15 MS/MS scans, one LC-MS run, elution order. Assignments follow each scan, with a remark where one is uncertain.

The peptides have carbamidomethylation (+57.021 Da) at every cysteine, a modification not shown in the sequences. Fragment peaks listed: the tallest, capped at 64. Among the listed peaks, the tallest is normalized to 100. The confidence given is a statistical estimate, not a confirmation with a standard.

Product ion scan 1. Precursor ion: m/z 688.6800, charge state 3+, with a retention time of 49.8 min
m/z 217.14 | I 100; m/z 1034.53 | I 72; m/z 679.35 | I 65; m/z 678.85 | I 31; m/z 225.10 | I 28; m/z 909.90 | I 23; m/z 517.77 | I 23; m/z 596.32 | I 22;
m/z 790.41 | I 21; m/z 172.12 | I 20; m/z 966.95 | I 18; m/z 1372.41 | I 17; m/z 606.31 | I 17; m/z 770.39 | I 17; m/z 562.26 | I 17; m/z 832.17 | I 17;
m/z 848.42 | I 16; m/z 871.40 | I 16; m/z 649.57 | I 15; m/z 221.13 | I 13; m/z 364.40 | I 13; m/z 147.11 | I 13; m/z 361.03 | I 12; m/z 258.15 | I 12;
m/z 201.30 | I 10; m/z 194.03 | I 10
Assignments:
147.11 → y1
790.41 → y7
1034.53 → y9
517.77 → y9^2+
225.10 → b2
258.15 → y2-NH3
848.42 → b9-H2O
Proposed peptides:
1. HSPSVVASTYPFTGDNKQK picked at isotope +1 60%

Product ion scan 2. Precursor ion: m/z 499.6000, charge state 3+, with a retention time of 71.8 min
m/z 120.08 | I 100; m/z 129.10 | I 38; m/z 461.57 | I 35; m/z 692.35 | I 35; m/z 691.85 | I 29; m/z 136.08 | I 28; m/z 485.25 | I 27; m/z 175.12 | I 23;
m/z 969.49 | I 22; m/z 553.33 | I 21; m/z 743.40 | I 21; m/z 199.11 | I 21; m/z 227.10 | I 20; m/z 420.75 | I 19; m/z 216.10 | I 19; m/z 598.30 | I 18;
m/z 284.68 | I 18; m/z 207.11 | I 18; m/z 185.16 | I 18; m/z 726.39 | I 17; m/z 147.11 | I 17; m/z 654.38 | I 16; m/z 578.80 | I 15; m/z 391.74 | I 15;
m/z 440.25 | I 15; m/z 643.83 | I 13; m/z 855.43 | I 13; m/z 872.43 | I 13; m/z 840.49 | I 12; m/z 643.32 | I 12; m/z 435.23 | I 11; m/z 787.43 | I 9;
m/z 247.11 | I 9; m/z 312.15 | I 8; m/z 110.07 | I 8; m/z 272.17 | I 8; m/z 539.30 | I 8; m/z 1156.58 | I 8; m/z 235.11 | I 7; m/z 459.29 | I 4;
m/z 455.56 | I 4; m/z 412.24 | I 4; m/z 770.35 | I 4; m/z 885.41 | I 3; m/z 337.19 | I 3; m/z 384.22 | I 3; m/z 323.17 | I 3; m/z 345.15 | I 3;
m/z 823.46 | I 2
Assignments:
175.12 → y1
272.17 → y2
435.23 → y3
598.30 → y4
726.39 → y5
855.43 → y6
1156.58 → y9
578.80 → y9^2+
643.32 → y10^2+
691.85 → y11^2+
461.57 → y11^3+
136.08 → Imm-Y
643.83 → y10^2+ M+1
692.35 → y11^2+ M+1
Proposed peptides:
1. IPESTLEKYYPR picked at isotope +1 99%

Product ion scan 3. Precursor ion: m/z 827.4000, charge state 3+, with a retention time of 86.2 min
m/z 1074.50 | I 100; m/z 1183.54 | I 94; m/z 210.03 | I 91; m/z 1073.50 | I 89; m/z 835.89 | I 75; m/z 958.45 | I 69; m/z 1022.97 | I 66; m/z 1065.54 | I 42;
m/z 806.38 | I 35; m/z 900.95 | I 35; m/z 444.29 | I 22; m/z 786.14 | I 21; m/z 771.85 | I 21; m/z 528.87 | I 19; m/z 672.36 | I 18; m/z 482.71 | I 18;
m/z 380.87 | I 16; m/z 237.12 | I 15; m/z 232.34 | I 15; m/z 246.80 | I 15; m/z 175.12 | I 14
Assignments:
175.12 → y1
444.29 → y4
1065.54 → y9
900.95 → y15^2+
958.45 → y16^2+
1022.97 → y17^2+
1073.50 → y18^2+
1183.54 → y20^2+
771.85 → y13-NH3^2+
835.89 → y14-NH3^2+
Proposed peptides:
1. IGYTEDLQQDNHSFSHYGVLR picked at isotope +1 90%

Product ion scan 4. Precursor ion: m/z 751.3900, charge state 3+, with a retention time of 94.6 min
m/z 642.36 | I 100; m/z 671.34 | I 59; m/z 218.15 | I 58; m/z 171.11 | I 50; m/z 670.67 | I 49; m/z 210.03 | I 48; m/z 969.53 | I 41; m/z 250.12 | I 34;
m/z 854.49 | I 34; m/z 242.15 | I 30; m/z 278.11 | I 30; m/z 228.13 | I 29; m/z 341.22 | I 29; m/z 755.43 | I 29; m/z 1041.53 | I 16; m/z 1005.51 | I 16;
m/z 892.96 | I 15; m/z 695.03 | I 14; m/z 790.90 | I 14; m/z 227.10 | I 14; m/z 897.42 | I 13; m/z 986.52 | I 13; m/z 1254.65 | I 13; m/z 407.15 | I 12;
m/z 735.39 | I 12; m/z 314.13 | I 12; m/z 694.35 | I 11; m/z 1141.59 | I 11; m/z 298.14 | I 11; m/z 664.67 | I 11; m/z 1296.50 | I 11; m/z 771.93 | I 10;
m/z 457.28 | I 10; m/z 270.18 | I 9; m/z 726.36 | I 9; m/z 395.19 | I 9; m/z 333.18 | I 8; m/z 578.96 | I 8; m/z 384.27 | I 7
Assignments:
218.15 → y2
333.18 → y3
1141.59 → y11
1254.65 → y12
735.39 → y14^2+
1005.51 → y19^2+
670.67 → y19^3+
694.35 → y20^3+
171.11 → b2
242.15 → b3
726.36 → y14-H2O^2+
790.90 → y15-NH3^2+
314.13 → PES internal
Proposed peptides:
1. AVAPESVQSQLTADGHLTIDAK picked at isotope +1 90%

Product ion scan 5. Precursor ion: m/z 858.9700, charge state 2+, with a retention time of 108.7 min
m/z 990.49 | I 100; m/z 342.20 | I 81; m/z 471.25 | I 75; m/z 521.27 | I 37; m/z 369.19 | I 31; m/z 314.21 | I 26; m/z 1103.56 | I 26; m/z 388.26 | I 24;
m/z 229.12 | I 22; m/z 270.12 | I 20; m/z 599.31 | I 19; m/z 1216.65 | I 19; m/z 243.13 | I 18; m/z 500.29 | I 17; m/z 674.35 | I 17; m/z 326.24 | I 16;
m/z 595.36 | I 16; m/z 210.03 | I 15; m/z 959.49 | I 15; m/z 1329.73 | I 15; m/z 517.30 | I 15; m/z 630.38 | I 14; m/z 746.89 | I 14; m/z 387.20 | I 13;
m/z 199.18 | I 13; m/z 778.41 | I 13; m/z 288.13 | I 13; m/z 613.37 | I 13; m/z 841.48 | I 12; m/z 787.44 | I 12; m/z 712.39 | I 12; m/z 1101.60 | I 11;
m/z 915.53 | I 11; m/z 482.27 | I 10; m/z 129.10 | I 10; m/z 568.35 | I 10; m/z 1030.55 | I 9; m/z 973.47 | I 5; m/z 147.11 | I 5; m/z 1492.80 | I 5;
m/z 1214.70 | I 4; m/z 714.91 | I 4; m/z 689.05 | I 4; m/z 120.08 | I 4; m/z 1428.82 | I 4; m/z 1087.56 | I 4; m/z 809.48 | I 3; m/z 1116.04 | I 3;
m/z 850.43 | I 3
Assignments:
147.11 → y1
521.27 → y4
778.41 → y6
990.49 → y8
1103.56 → y9
1216.65 → y10
1329.73 → y11
1428.82 → y12
714.91 → y12^2+
288.13 → b2
387.20 → b3
500.29 → b4
613.37 → b5
129.10 → y1-H2O
973.47 → y8-NH3
270.12 → b2-H2O
369.19 → b3-H2O
482.27 → b4-H2O
595.36 → b5-H2O
314.21 → TVL internal
326.24 → VLL internal
Proposed peptides:
1. WTVLLIPDKEPYNK picked at isotope +1 99%

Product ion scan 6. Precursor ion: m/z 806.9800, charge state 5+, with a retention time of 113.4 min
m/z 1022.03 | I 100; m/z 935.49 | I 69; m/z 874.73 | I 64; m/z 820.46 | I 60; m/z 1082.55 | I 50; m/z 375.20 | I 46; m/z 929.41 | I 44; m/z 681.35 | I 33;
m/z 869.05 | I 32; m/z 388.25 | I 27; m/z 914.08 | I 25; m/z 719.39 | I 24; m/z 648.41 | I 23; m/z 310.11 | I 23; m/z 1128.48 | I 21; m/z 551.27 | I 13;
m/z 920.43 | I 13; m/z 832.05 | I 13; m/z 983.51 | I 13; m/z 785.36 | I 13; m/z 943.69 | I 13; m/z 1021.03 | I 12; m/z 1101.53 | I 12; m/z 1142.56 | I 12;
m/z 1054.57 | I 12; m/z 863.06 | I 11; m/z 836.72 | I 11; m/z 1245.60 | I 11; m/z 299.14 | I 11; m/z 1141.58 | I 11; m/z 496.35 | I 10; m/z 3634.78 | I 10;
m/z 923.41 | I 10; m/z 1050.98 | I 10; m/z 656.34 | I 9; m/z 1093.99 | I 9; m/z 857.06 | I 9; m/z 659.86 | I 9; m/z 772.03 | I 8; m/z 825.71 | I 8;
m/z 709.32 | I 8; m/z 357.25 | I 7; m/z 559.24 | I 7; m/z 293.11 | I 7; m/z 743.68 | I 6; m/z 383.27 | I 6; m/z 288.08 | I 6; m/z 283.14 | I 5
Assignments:
388.25 → y3
648.41 → y5
820.46 → y7
935.49 → y8
1082.55 → y9
1245.60 → y10
310.11 → b3
1101.53 → b9
551.27 → b9^2+
656.34 → b11^2+
785.36 → b13^2+
743.68 → b19^3+
874.73 → b22^3+
288.08 → DGD internal
Proposed peptides:
1. DGHLFEHHKPLEEGESKEETYEYYFDGDFLIQK picked at isotope +1 90%

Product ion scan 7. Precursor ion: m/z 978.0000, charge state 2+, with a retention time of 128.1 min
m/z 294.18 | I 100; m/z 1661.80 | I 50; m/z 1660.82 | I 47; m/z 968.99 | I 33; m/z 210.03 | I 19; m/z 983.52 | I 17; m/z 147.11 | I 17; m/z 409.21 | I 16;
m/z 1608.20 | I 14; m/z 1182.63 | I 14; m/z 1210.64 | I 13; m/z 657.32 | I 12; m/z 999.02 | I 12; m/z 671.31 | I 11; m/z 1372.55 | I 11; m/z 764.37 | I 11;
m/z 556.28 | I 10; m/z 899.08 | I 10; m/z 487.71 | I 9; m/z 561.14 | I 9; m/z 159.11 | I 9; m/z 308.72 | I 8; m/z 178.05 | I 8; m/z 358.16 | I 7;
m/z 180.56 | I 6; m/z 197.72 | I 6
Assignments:
147.11 → y1
294.18 → y2
409.21 → y3
556.28 → y4
657.32 → y5
983.52 → b9
1210.64 → b11
1660.82 → b15
159.11 → a2
968.99 → precursor-NH3^2+
Proposed peptides:
1. SVSPDRIVENISTFDFK picked at isotope +1 90%

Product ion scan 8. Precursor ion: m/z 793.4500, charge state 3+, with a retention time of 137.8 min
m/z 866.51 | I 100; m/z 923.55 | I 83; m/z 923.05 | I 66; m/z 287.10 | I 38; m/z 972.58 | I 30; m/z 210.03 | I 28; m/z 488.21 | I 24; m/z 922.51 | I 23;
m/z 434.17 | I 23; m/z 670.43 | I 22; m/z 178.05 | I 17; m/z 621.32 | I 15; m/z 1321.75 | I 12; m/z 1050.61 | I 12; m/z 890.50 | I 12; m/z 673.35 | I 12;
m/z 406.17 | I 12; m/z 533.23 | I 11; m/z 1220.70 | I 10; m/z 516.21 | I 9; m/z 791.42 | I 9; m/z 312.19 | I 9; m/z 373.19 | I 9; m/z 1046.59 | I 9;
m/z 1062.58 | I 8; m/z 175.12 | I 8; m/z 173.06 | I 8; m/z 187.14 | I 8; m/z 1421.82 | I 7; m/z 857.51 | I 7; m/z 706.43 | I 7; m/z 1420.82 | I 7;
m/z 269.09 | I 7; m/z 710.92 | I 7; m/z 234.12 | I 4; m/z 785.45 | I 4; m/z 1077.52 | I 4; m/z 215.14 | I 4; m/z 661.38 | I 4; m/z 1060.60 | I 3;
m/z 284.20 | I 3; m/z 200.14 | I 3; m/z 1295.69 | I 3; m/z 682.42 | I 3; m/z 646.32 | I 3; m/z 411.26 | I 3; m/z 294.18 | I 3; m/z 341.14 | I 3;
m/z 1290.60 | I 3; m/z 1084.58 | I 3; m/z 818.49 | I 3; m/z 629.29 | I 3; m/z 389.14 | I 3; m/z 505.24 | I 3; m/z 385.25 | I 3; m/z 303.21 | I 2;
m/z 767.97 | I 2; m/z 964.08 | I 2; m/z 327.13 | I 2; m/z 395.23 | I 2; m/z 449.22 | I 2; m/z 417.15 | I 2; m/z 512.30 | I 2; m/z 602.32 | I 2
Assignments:
175.12 → y1
670.43 → y6
785.45 → y7
922.51 → y8
1220.70 → y11
1321.75 → y12
661.38 → y12^2+
1420.82 → y13
710.92 → y13^2+
866.51 → y16^2+
923.05 → y17^2+
972.58 → y18^2+
173.06 → b2
287.10 → b3
434.17 → b4
533.23 → b5
646.32 → b6
857.51 → y16-H2O^2+
964.08 → y18-NH3^2+
269.09 → b3-H2O
516.21 → b5-NH3
629.29 → b6-NH3
406.17 → a4
505.24 → a5
187.14 → TI-CO internal
215.14 → TI internal
294.18 → LPT-H2O internal
312.19 → LPT internal
411.26 → VLPT internal
923.55 → y17^2+ M+1
1421.82 → y13 M+1
Proposed peptides:
1. DGNFVLPTIVTGLKHDSPVVLR picked at isotope +1 99%

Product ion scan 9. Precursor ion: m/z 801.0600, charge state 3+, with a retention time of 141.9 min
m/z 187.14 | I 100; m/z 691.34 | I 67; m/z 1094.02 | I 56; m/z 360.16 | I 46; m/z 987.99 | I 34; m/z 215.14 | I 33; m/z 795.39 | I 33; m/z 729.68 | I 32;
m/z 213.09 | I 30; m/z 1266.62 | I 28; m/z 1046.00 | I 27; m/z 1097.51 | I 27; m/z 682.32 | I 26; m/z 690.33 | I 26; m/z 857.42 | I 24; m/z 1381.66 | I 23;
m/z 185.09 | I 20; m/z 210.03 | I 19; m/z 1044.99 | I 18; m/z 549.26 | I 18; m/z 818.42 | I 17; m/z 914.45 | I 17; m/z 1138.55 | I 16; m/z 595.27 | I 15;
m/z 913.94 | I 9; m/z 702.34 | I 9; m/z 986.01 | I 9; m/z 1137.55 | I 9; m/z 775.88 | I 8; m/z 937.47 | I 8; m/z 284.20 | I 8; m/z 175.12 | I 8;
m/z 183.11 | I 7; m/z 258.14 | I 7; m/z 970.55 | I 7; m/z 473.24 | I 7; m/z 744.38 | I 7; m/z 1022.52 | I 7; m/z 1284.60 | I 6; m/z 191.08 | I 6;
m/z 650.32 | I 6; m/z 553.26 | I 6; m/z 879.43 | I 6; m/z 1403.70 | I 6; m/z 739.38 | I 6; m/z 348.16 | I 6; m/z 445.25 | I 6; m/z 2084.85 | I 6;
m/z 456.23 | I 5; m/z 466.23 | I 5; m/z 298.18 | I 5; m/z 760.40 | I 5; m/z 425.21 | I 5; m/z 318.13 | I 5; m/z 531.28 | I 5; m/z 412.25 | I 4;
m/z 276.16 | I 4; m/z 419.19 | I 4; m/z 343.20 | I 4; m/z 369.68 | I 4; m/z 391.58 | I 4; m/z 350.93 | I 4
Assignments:
276.16 → y2
690.33 → y5
818.42 → y6
1266.62 → y10
1403.70 → y11
702.34 → y11^2+
775.88 → y12^2+
857.42 → y13^2+
913.94 → y14^2+
1044.99 → y16^2+
215.14 → b2
258.14 → y2-H2O
187.14 → a2
284.20 → a3
360.16 → PDF internal
Proposed peptides:
1. TLPDFLYFHGIYDKPMWEK picked at isotope +1 99%

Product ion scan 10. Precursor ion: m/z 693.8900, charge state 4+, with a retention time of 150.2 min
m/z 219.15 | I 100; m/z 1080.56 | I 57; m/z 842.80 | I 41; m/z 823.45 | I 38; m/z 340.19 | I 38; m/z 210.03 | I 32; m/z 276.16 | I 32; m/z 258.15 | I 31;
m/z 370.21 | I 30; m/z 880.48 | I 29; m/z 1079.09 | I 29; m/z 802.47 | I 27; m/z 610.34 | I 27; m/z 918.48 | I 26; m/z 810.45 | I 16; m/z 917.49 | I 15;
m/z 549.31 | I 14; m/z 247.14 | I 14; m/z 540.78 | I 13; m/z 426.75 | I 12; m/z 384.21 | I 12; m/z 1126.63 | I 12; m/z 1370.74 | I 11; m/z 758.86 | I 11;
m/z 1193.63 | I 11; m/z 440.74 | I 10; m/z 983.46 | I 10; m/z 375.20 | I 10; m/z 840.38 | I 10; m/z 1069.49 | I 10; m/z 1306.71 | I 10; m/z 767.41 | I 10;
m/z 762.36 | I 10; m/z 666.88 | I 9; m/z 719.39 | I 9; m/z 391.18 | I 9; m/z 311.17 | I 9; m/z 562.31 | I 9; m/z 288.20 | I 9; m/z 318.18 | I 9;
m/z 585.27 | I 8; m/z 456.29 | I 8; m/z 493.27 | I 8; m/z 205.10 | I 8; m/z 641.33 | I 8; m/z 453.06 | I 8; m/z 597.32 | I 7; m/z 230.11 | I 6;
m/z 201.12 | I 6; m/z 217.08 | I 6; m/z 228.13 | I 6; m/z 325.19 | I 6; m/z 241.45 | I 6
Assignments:
276.16 → y2
391.18 → y3
802.47 → y7
917.49 → y8
1080.56 → y9
540.78 → y9^2+
1193.63 → y10
597.32 → y10^2+
1306.71 → y11
823.45 → y14^2+
549.31 → y14^3+
719.39 → y19^3+
247.14 → b2
1126.63 → b11
258.15 → y2-H2O
219.15 → a2
201.12 → SI internal
311.17 → PNV internal
340.19 → PIE internal
370.21 → PSGK internal
Proposed peptides:
1. FVPSGKPNVSIPIEIIYDGLKIDEK picked at isotope +1 85%
2. FVPSGKPN[Deamidated]VSIPIEIIYDGLKIDEK 5%

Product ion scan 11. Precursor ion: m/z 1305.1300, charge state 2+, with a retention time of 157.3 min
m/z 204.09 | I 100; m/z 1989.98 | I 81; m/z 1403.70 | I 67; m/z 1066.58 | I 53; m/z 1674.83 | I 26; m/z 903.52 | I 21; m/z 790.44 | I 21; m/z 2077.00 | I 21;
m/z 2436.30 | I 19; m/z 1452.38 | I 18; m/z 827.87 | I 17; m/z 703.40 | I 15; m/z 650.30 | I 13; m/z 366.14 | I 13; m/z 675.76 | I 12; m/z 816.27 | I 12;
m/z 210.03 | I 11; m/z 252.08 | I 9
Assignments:
703.40 → y6
790.44 → y7
903.52 → y8
1066.58 → y9
1403.70 → y12
1674.83 → y15
1989.98 → y18
2077.00 → y19
Proposed peptides:
1. WGNSSSPAFGDVSSYYLSNLTTVR picked at isotope +1 85%
2. WGN[Deamidated]SSSPAFGDVSSYYLSNLTTVR 5%

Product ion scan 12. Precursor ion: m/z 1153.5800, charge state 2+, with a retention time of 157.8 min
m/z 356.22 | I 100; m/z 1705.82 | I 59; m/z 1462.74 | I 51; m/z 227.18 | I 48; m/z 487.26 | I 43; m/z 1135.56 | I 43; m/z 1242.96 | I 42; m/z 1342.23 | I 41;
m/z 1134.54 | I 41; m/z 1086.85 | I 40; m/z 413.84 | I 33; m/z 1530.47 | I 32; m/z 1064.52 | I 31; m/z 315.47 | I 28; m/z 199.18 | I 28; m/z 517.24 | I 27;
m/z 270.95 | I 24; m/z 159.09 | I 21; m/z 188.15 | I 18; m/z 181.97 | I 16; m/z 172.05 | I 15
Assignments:
1134.54 → y9
1705.82 → y14
227.18 → b2
356.22 → b3
487.26 → b4
199.18 → a2
1135.56 → y9 M+1
Proposed peptides:
1. LIEMINETNLDEMTLEQLR picked at isotope +1 90%

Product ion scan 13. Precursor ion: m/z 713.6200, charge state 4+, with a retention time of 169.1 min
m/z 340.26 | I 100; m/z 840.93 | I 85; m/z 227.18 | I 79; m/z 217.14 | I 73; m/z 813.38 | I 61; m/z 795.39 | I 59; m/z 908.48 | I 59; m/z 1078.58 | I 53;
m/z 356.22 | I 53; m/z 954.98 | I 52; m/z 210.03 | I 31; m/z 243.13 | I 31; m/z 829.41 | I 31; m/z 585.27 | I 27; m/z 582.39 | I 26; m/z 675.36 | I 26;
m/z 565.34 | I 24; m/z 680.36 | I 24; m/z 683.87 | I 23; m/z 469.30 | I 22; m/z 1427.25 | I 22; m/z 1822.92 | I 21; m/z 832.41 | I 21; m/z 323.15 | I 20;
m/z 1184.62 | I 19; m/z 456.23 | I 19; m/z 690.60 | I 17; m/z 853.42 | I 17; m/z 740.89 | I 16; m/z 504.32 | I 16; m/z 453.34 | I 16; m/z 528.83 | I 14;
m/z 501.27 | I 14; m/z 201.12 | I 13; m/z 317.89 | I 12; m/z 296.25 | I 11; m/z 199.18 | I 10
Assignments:
565.34 → y4
680.36 → y5
795.39 → y6
908.48 → y7
1078.58 → y9
840.93 → y15^2+
954.98 → y17^2+
456.23 → b4
832.41 → y15-NH3^2+
217.14 → a2
199.18 → LL-CO internal
201.12 → LS internal
227.18 → LL internal
243.13 → EL internal
Proposed peptides:
1. MLPNLMELDLSNNSSLGLLDDYRVK picked at isotope +1 85%

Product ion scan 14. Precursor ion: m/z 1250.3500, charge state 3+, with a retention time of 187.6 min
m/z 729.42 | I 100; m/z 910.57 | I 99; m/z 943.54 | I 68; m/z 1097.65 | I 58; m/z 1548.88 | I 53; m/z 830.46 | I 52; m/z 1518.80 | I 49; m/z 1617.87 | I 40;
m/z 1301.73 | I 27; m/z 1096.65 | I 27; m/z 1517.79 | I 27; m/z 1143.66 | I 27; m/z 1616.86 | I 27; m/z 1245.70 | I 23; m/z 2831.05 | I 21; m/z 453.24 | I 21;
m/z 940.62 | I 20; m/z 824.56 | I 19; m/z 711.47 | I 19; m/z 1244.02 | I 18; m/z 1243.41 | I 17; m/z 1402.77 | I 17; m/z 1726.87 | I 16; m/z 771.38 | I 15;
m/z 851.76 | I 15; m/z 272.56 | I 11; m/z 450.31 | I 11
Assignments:
729.42 → y7
830.46 → y8
943.54 → y9
1143.66 → y11
1301.73 → y13
1402.77 → y14
1517.79 → y15
1616.86 → y16
711.47 → b7
824.56 → b8
1097.65 → b11
1244.02 → precursor-H2O^3+
1518.80 → y15 M+1
Proposed peptides:
1. IKLASVVIDGTTYTSGPIDSIVDTGTSLLTGPTDVIK picked at isotope +1 90%

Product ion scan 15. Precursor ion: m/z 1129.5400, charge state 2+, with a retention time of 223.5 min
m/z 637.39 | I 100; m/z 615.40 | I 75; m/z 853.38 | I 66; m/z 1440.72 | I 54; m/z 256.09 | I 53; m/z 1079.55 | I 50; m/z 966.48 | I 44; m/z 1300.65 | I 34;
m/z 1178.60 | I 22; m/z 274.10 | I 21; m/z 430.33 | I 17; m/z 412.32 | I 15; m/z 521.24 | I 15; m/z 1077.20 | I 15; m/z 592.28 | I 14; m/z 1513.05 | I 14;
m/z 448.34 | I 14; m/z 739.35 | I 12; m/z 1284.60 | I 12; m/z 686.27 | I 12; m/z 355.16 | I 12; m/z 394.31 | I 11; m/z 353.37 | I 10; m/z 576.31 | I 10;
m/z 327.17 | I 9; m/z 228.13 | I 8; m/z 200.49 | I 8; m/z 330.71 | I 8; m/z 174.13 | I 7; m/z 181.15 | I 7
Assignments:
521.24 → y4
592.28 → y5
739.35 → y6
853.38 → y7
966.48 → y8
1079.55 → y9
1440.72 → y12
274.10 → b3
256.09 → b3-H2O
355.16 → b4-H2O
686.27 → b7-H2O
228.13 → IN internal
Proposed peptides:
1. DGTVDDTIDFVLINFAEMNK picked at isotope +1 90%

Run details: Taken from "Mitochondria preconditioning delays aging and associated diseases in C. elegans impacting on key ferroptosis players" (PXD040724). Sample from Caenorhabditis elegans. Sample details: material: whole worms; extract: tryptic digest of worm lysate. Proteolysis was carried out with trypsin. Instrument used: Q Exactive.